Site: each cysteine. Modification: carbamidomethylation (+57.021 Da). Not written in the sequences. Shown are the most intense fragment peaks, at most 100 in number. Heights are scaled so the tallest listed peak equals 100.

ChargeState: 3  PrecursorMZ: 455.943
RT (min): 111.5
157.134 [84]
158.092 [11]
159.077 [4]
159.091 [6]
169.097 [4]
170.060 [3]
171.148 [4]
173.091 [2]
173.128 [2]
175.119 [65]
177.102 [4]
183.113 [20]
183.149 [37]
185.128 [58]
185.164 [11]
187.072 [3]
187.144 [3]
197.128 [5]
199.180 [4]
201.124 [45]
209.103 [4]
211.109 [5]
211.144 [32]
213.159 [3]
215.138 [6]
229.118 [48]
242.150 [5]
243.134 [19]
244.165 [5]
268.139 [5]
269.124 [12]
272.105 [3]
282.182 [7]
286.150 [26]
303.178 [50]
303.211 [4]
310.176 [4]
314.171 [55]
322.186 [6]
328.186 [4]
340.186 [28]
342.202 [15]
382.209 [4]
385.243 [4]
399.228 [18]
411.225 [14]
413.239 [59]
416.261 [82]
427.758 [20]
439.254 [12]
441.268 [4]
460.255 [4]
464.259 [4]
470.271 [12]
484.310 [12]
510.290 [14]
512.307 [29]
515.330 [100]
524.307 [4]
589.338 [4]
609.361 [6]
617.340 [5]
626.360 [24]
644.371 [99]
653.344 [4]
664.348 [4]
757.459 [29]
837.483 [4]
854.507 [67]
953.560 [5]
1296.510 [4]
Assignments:
mz,ion
515.330,y4
644.371,y5
157.134,a2
416.261,y3
854.507,y7
175.119,y1
413.239,b4
185.128,b2
314.171,b3
303.178,y2
229.118,EV internal
201.124,EV-28 internal
183.149,PL-28 internal
211.144,PL internal
512.307,b5
757.459,y6
340.186,PLE internal
286.150,y2-17
626.360,y5-18
427.758,y7^2
243.134,LE internal
342.202,LEV internal
439.254,VPLE internal
484.310,a5
158.092,y1-17
185.164,VL-28 internal
609.361,b6
215.138,LE-28 internal
211.109,EV-18 internal
242.150,LQ internal
197.128,VP internal
837.483,y7-17
441.268,LEVV internal
328.186,EVV internal
385.243,a4
310.176,EVV-18 internal
213.159,VL internal
Ranking:
1. ALEVVPLEVLQR	confident
Modified residues: none; Chemical formula: C62H108N16O18; Calculated mass: 1364.8028 Da; Intensity explained: 85%; Protein match: DUF2237 domain-containing protein (SPO0809, Q5LV93); Residues: 108-119; Organism: Ruegeria pomeroyi; Observed mass: 1364.807 Da; Residues the ladder does not order: A1-L2

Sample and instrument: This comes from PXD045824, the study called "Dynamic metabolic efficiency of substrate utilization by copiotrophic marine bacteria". The study covers Alteromonas macleodii and Ruegeria pomeroyi DSS-3. Recorded for this sample: strain: DSS-3; material: cells; medium: glucose + acetate. Peptides were produced with trypsin as the protease. MS used: Orbitrap Fusion.